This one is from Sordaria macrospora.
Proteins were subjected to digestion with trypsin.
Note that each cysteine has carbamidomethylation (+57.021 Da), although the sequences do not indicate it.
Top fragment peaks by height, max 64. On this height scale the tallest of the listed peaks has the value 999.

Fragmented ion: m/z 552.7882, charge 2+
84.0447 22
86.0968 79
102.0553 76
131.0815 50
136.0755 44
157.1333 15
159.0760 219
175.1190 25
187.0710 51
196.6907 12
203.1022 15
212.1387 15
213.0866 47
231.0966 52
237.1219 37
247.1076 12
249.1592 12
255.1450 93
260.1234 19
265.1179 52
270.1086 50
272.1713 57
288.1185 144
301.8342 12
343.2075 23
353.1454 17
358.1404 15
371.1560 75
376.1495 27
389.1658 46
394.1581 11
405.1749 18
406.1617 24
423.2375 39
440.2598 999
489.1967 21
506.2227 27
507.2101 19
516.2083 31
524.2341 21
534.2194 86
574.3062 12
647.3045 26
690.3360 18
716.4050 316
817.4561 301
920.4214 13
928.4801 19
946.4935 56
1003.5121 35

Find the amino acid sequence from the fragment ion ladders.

Neutral precursor mass: 1103.562 Da, from m/z 552.7882 at charge 2+.

y series read C-terminus first; origin at water plus a proton (19.018):
y1 175.1190: +156.1012 = R
y2 272.1713: +97.0523 = P
y3 343.2075: +71.0362 = A
y4 440.2598: +97.0523 = P
y6 716.4050: +276.1452 = perhaps L/I + Y (order unknown)
y7 817.4561: +101.0511 = T
y8 946.4935: +129.0374 = E
y9 1003.5121: +57.0186 = G
Delta mass, final y ion to intact peptide (MH+): 101.06 = T

We read the b series from the N-terminus, starting from a proton (1.007):
b2 159.0760: +158.0687 = perhaps A + S, or G + T (order unknown)
b3 288.1185: +129.0425 = E
b4 389.1658: +101.0473 = T

What the steps support is TGET(276.1452 Da)PAPR; they leave the rest open.

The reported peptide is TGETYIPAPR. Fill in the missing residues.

276.1452 Da is YI, whose residues add up to 276.147.
The whole peptide comes to 1103.561 Da, against 1103.562 measured.

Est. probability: 0.99
Assignments: 440.26: y4 | 716.41: y6 | 817.46: y7 | 159.08: b2 | 288.12: b3 | 255.15: y2-NH3 | 534.22: b5-H2O | 86.10: immonium L/I | 102.06: immonium E | 371.16: b4-H2O | 272.17: y2 | 946.49: y8 | 231.10: internal ET | 265.12: internal TY | 187.07: internal GE | 270.11: b3-H2O | 131.08: a2 | 213.09: internal ET-H2O | 389.17: b4 | 136.08: immonium Y | 423.24: y4-NH3 | 237.12: internal TY-CO | 1003.51: y9 | 376.15: internal ETY-H2O | 647.30: b6-H2O | 175.12: y1 | 343.21: y3 | 84.04: immonium E-H2O | 928.48: y8-H2O | 260.12: a3 | 203.10: internal ET-CO | 247.11: internal TY-H2O | 394.16: internal ETY